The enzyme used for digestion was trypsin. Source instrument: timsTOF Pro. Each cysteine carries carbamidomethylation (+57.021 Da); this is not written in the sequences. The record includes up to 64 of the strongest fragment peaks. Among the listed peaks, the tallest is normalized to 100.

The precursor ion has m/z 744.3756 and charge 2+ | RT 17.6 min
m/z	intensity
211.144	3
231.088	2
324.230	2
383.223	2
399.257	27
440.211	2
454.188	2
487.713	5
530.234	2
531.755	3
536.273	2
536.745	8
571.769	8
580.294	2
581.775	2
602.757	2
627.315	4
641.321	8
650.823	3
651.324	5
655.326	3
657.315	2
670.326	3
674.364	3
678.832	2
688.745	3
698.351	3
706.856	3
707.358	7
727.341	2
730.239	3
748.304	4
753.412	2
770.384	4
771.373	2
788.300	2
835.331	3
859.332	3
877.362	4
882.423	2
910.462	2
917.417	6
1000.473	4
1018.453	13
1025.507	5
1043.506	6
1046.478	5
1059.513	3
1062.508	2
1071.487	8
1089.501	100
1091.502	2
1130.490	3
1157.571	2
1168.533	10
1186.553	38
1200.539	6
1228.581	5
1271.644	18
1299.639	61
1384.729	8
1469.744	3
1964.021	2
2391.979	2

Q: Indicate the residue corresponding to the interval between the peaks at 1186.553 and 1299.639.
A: Observed difference: 113.086. Matching residue: leucine or isoleucine (L/I). Residue mass: 113.084.

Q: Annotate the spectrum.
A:
399.257,y4
770.384,b6
917.417,b7 +M(+15.99)
1018.453,b8 +T
1089.501,b9 +A
1186.553,b10 +P
1299.639,b11 +L
706.856,b12++ +I
678.832,y12-H2O++
1025.507,b9-CH4SO
1071.487,b9-H2O
536.745,b9-NH3++
1168.533,b10-H2O
641.321,b11-H2O++
698.351,b12-NH3++
1271.644,a11
211.144,internal PL
324.230,internal PLI

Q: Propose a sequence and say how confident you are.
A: LVEYHQM(+15.99)TAPLIG
Chance of being right: 99%

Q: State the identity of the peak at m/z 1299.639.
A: m/z 1299.639 is due to b11, that is, the first 11 residues (LVEYHQMTAPL), charge 1+.

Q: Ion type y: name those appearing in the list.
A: y4.